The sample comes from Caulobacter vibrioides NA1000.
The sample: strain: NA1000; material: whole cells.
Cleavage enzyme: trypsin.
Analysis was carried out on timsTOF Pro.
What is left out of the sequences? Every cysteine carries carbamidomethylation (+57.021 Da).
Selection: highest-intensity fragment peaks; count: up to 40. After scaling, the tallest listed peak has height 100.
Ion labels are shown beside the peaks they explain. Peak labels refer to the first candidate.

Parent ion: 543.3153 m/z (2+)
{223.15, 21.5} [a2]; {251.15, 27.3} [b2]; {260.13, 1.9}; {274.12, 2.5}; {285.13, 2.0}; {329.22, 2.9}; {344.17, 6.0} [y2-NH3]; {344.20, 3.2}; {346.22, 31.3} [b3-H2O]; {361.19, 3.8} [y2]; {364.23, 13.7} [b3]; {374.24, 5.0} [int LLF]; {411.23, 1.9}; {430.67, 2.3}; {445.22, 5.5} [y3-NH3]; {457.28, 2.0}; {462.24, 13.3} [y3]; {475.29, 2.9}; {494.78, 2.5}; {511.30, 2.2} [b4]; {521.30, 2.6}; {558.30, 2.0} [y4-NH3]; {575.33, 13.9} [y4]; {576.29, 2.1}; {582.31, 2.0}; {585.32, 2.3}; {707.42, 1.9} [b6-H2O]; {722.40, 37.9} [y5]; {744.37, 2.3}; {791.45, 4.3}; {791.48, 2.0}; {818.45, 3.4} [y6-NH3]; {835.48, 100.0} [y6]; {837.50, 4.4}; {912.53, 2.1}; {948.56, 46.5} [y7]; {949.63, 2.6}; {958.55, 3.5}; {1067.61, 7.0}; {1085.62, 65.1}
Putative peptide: HLLFLTWR (secure)
Elemental formula: C54H80N14O10; Calculated monoisotopic mass: 1084.6182 Da; Error: -2.0 ppm; Matched intensity: 73%; Cleavages seen: 6 of 7; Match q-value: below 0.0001; Taxon: Caulobacter vibrioides